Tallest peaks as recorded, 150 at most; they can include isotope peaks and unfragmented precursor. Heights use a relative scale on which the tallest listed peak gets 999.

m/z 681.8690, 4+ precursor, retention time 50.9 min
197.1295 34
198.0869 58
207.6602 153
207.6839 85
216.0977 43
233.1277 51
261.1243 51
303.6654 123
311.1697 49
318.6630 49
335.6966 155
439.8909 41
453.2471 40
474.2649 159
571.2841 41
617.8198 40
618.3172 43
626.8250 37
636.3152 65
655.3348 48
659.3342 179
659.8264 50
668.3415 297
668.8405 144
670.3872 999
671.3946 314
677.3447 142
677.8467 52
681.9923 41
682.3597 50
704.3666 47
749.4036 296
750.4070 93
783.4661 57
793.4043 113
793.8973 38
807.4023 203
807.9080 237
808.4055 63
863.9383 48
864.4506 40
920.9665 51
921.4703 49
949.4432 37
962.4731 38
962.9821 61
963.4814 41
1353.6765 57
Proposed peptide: VRGEH(+57.02)LPFSATTPYINTIPVGAQAK, 20%; alternatively (+57.02)-VRGEHLPFSATTPYINTIPVGAQAK, 10%; alternatively VRGE(+57.02)HLPFSATTPYINTIPVGAQAK, 10%
The peaks do not settle the modification site.
Observed mass: 2723.447 Da
Peak assignments under the best match: 670.3872 = y7, 671.3946 = y7 isotope, 668.3415 = b12-18(2+), 749.4036 = b6, 807.9080 = b14(2+) isotope, 807.4023 = b14(2+), 474.2649 = y5, 335.6966 = y7(2+), 668.8405 = b12-18(2+) isotope, 677.3447 = b12(2+), 750.4070 = b6 isotope, 636.3152 = b5, 808.4055 = b14(2+) 2nd isotope, 962.9821 = b17-17(2+), 198.0869 = NT-18 internal, 783.4661 = y8, 1353.6765 = b12, 677.8467 = b12(2+) isotope, 261.1243 = PY internal, 920.9665 = b16(2+), 233.1277 = PY-28 internal, 921.4703 = b16(2+) isotope, 318.6630 = b5(2+), 863.9383 = b15(2+), 216.0977 = NT internal, 618.3172 = b5-18, 963.4814 = b17-17(2+) isotope, 617.8198 = b11-18(2+), 453.2471 = PVGAQ internal, 962.4731 = b17-18(2+), 626.8250 = b11(2+), 197.1295 = PV internal

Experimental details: Organism(s): Burkholderia sp. H5.7(2011). Sample details: strain: SRS-46; genome: SAMN08567954; material: cells; treatment: uranyl nitrate; dose: 1000 µM uranium; time: 1 day; medium: 4 M medium with 0.04% yeast extract. Proteolysis: trypsin. The data come from Q Exactive.